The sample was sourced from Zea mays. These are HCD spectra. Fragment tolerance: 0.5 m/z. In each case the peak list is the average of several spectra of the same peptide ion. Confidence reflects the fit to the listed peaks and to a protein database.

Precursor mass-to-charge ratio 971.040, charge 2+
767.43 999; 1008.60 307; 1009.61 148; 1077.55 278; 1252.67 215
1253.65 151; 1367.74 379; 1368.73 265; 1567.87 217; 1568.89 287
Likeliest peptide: M[Oxidation]LLTVDEDLKPLSVPVR [probable]
PTMs: oxidation on M1
Intensity explained: 78%
Backbone bonds with an ion: 5 of 16
Residues the ladder does not order: M1-L3, T4-V5, E7-D8, L9-K10, P11-R17
Explained peaks: 767.43 is y7, 1367.74 is y12, 1008.60 is y9, 1368.73 is y12 M+1, 1567.87 is y14, 1252.67 is y11, 1009.61 is y9 M+1